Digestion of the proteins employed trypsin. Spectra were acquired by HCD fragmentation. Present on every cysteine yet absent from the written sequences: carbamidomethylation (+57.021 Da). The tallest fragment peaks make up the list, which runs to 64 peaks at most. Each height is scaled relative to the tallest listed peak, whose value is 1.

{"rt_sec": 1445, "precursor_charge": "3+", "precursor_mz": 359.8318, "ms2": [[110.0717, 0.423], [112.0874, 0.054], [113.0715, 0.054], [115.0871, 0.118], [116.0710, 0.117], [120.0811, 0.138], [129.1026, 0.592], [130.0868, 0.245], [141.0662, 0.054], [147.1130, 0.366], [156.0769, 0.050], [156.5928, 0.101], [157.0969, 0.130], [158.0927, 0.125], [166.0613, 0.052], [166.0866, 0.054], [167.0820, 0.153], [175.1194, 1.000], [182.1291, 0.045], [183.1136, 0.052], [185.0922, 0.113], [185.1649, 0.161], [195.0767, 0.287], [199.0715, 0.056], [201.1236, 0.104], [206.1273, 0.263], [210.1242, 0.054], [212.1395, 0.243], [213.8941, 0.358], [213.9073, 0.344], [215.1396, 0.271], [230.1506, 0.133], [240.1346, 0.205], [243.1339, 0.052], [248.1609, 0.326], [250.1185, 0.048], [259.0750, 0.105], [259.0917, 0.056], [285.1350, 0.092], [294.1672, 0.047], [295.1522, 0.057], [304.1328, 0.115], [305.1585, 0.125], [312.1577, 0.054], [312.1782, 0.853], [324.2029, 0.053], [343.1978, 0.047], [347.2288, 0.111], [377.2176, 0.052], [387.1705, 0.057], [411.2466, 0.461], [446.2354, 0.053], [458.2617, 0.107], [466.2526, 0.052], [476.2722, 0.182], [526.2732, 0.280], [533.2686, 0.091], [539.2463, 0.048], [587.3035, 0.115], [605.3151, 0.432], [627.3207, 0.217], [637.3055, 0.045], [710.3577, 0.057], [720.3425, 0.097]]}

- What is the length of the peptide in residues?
  A total of 9 residues.

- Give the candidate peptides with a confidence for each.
  M[Oxidation]GVM[Oxidation]TDVHR (99%)

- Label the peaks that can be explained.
  175.1194: y1; 312.1782: y2; 156.5928: y2++; 411.2466: y3; 206.1273: y3++; 526.2732: y4; 627.3207: y5; 304.1328: b3; 158.0927: y1-NH3; 294.1672: y2-H2O; 295.1522: y2-NH3; 305.1585: y5-H2O++; 710.3577: y6-CH4SO; 141.0662: b2-CH4SO; 240.1346: b3-CH4SO; 387.1705: b4-CH4SO; 539.2463: prec++; 110.0717: H immonium; 112.0874: R-NH3 immonium

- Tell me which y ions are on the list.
  y1, y2, y3, y4 and y5.

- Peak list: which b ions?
  b3.

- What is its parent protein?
  Non-structural maintenance of chromosomes element 1 homolog (NSMCE1, Q8WV22, Homo sapiens), residues 8 to 16.